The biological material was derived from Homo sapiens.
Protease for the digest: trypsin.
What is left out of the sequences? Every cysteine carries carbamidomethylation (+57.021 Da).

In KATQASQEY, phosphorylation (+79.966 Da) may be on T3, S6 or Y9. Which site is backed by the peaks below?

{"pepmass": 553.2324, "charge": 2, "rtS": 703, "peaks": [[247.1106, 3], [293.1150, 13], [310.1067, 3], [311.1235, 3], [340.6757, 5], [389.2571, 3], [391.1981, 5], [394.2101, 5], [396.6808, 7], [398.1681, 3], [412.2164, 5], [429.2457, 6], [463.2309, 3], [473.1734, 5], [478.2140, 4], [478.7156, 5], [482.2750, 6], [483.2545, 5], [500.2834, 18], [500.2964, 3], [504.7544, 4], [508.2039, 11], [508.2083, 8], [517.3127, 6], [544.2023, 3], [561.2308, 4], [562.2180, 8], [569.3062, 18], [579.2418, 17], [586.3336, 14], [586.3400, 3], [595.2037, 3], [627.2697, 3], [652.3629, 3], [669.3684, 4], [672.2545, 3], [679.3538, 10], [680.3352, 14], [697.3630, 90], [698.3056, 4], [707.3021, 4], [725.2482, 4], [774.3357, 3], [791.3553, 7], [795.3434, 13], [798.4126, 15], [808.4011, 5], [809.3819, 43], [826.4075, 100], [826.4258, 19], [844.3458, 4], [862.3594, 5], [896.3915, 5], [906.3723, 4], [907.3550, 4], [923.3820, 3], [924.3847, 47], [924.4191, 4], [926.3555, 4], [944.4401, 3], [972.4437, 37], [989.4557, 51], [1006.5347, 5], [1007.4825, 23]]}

With the modification on S6 there is a fit to b4 at 429.2457 and b5 at 500.2834; with it on T3 there is not. S6 accounts for y2 at 311.1235, b7 at 795.3434 and b8 at 924.3847, which Y9 cannot do. The site is S6: KATQAS[Phospho]QEY.

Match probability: 99%
Assigned peaks: 311.12 -> y2, 429.25 -> b4, 500.28 -> b5, 795.34 -> b7, 924.38 -> b8, 293.12 -> y2-H2O, 508.20 -> y4-H3PO4, 579.24 -> y5-H3PO4, 707.30 -> y6-H3PO4, 412.22 -> b4-NH3, 482.28 -> b5-H2O, 483.25 -> b5-NH3, 569.31 -> b6-H3PO4, 697.36 -> b7-H3PO4, 826.41 -> b8-H3PO4, 906.37 -> b8-H2O, 907.36 -> b8-NH3, 896.39 -> a8